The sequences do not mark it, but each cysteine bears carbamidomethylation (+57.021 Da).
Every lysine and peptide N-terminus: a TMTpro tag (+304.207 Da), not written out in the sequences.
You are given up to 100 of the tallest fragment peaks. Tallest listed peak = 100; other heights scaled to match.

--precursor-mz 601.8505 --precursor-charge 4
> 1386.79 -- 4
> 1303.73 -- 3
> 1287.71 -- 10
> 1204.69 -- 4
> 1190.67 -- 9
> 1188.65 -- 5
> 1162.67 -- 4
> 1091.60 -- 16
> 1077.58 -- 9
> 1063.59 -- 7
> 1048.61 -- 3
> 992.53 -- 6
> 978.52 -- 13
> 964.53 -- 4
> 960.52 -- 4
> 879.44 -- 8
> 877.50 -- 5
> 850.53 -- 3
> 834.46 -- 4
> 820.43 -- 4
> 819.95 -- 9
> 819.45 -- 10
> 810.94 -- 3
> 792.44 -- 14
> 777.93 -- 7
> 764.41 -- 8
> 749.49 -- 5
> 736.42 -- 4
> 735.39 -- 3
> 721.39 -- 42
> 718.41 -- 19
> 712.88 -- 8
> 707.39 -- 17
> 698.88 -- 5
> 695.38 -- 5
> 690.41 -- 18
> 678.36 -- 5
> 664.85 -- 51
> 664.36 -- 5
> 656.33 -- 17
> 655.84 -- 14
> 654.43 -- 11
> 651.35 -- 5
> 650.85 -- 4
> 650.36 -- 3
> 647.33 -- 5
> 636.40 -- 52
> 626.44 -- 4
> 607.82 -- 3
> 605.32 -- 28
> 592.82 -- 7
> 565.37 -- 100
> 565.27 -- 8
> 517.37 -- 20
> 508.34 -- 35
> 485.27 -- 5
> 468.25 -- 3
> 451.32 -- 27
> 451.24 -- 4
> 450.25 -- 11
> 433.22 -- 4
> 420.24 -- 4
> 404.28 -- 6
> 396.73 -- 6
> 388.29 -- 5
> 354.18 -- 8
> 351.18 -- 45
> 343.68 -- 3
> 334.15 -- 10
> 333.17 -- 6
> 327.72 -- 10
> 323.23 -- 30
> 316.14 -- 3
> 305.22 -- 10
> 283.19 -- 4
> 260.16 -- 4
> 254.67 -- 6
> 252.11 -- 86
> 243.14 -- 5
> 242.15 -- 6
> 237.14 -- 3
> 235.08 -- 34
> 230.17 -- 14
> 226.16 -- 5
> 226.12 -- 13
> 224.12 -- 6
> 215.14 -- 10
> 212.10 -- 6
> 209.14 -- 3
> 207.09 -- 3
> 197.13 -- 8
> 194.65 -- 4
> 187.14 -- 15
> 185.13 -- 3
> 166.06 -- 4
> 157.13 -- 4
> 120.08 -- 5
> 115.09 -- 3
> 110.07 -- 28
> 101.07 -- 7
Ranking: {"NHVVDISDSGLITIAGGK": 0.99}
Modifications: only the fixed ones
Formula: C93[13C]14H180N24[15N]4O33
Calculated monoisotopic mass: 2403.3619 Da
Explained intensity: 38%
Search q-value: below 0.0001
Precursor neutral mass: 2403.373 Da
Stretches of unproven order: N1-D8, S9-G10
Identified fragments:
110.07 → imm(H)
226.16 → y1++
242.15 → internal-IAG
254.67 → y2++
283.19 → y3++
305.22 → whole tag
451.32 → y1
508.34 → y2
565.37 → y3
592.82 → b8++
636.40 → y4
655.84 → b10-H2O++
656.33 → b10-NH3++
664.85 → b10++
712.88 → b11-NH3++
721.39 → b11++
749.49 → y5
777.93 → b12++
819.45 → b13-H2O++
819.95 → b13-NH3++
850.53 → y6

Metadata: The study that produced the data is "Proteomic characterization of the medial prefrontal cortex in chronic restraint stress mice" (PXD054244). The biological source of the sample is Mus musculus. Experimental condition: material: medial prefrontal cortex. The protease here was trypsin. Run on Orbitrap Fusion Lumos.